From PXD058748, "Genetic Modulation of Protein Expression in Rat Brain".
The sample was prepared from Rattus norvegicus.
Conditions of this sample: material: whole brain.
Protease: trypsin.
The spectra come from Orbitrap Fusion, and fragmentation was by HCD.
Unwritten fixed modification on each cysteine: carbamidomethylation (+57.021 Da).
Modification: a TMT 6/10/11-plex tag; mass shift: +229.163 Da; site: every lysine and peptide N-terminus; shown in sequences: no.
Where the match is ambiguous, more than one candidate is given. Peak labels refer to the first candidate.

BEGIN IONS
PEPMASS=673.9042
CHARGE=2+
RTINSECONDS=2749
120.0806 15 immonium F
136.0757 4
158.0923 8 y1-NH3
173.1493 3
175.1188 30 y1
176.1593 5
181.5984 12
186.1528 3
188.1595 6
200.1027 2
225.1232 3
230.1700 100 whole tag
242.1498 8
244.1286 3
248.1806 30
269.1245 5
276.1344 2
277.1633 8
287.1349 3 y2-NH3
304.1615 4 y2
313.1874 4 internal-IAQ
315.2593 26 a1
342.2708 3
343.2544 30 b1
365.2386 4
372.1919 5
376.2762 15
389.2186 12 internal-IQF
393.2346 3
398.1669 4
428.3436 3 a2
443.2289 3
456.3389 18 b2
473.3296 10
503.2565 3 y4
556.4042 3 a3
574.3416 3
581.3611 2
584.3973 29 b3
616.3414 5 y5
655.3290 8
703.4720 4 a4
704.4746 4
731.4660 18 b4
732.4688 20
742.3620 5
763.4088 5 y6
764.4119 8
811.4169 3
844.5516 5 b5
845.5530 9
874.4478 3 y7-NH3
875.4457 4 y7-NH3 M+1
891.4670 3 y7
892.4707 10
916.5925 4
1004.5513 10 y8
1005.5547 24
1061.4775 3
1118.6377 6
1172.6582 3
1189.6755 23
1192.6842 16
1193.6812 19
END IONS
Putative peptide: IIQFIAQER (prob. 0.99)
Modified residues: only the fixed ones; Theoretical neutral mass: 1345.7921 Da; Bond coverage: 7 of 8; Residues the ladder does not order: A6-Q7